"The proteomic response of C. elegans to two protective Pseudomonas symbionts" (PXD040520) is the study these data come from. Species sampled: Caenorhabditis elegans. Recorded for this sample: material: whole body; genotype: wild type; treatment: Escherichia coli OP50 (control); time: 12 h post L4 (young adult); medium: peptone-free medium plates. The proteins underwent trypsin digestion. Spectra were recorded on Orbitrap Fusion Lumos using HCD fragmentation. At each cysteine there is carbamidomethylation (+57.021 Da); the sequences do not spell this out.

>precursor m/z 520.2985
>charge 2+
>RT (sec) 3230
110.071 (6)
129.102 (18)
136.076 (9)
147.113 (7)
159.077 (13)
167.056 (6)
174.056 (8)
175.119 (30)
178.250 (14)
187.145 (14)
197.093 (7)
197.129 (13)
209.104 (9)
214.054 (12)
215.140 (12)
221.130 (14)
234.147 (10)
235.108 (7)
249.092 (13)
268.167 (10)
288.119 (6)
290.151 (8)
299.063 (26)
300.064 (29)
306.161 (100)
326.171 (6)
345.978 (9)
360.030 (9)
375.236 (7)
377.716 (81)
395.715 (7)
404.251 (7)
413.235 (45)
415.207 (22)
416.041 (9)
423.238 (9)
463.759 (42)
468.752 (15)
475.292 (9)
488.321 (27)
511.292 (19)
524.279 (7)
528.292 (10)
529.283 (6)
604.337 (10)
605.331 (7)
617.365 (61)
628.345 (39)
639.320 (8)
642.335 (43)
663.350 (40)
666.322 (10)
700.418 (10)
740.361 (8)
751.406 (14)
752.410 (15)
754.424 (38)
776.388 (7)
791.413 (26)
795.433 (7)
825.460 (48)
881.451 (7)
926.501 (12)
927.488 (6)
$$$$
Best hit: LTAHELSLR
Match probability: 99%
Elemental formula: C45H78N14O14 | Error: +0.2 ppm | Bonds covered: 7 of 8 | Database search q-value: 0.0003 | Residues whose order the peaks leave open: S7-L8
What each peak is: 175.119 y1 | 375.236 y3 | 488.321 y4 | 617.365 y5 | 754.424 y6 | 377.716 y6++ | 825.460 y7 | 413.235 y7++ | 926.501 y8 | 463.759 y8++ | 215.140 b2 | 423.238 b4 | 197.129 b2-H2O | 268.167 b3-H2O | 187.145 a2 | 511.292 precursor-H2O++ | 209.104 AH internal | 110.071 Imm-H